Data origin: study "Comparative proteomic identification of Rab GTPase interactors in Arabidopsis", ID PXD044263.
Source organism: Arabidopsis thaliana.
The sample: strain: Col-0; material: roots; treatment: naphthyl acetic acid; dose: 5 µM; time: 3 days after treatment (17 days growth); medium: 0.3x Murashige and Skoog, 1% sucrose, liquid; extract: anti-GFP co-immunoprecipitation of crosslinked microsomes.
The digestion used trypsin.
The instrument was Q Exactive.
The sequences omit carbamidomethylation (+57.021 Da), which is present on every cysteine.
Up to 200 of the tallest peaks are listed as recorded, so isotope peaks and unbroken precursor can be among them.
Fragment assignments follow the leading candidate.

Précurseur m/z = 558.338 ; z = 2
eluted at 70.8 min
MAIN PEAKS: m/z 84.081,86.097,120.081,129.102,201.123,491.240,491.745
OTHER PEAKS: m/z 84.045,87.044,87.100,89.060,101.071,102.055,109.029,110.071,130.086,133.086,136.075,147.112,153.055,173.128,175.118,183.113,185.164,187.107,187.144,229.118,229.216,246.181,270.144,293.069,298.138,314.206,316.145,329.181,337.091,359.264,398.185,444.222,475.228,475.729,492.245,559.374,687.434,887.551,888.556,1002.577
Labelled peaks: 147.112 [y1], 246.181 [y2], 359.264 [y3], 687.434 [y6], 887.551 [y8], 1002.577 [y9], 229.118 [b2], 316.145 [b3], 129.102 [y1-H2O], 130.086 [y1-NH3], 298.138 [b3-H2O], 201.123 [a2], 314.206 [internal-SLL], 329.181 [internal-SLQ], 84.045 [immonium Q-NH3], 84.081 [immonium K-NH3], 86.097 [immonium L/I], 101.071 [immonium Q], 87.100 [immonium L/I M+1], 888.556 [y8 M+1]
Top candidate: LDSLQSLLVK
Confidence: almost certain, 99%
Alternative assignments: none in contention
PTMs: none
Formula: C50H90N12O16
Theoretical neutral mass: 1114.6598 Da
Matched intensity: 60%
Cleavages seen: 7 of 9
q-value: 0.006
Precursor neutral mass: 1114.661 Da